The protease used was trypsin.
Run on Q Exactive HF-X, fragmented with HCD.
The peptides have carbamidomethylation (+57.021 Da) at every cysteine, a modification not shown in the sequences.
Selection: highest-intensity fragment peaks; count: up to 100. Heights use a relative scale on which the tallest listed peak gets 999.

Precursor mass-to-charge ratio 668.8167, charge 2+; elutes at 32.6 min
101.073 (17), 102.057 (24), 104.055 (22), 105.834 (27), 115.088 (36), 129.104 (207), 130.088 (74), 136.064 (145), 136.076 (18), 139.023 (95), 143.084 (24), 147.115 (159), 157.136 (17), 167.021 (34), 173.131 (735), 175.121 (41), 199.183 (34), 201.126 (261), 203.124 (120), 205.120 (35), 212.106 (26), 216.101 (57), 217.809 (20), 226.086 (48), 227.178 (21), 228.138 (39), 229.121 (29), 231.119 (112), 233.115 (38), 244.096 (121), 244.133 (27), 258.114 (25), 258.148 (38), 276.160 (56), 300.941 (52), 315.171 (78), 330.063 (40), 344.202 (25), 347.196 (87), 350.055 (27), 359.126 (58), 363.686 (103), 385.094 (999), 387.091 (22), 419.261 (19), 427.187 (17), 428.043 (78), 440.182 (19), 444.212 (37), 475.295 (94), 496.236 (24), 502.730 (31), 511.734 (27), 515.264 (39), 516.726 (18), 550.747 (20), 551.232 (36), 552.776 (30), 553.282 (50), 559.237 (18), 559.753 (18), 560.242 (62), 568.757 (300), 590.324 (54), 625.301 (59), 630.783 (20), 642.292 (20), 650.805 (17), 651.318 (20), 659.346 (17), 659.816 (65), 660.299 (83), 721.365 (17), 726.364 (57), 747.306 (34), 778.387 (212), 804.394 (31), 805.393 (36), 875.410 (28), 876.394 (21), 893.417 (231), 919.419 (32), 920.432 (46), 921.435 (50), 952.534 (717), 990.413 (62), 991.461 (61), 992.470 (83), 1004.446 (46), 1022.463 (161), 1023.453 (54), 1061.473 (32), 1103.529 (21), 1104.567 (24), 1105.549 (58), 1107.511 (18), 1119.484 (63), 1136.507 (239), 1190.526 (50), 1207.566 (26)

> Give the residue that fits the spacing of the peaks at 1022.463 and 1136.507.
The gap is 114.044, which matches asparagine (N), residue mass 114.043.

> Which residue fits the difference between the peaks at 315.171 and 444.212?
The separation is 129.041, consistent with glutamate (E) at residue mass 129.043.

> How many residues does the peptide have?
Its length is 12 residues.

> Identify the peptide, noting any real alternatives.
SLNEDGMDKAEK
Match confidence: 99%

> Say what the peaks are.
173.131 -> a2; 568.757 -> y10(2+); 201.126 -> b2; 1136.507 -> y10; 893.417 -> y8; 778.387 -> y7; 129.104 -> y1-18; 1022.463 -> y9; 147.115 -> y1; 244.096 -> NE internal; 475.295 -> y4; 347.196 -> y3; 660.299 -> p-17(2+); 315.171 -> b3; 130.088 -> y1-17; 659.816 -> p-18(2+); 1119.484 -> y10-17; 560.242 -> y10-17(2+); 625.301 -> y11(2+); 359.126 -> NED internal; 216.101 -> NE-28 internal; 276.160 -> y2; 590.324 -> y5; 1190.526 -> b11; 226.086 -> NE-18 internal; 1004.446 -> y9-18; 228.138 -> LN internal; 258.148 -> y2-18; 444.212 -> b4; 747.306 -> b7; 1061.473 -> b10; 502.730 -> y9-18(2+); 875.410 -> y8-18; 511.734 -> y9(2+); 244.133 -> DK internal; 102.057 -> immonium E; 104.055 -> immonium M; 876.394 -> y8-17; 559.753 -> y10-18(2+); 721.365 -> y6; 427.187 -> b4-17

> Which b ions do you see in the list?
b2, b3, b4, b7, b10 and b11.

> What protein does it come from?
Protein translocase subunit SecA (secA, A0A2X0R1Y7, Brochothrix thermosphacta), residues 259 to 270.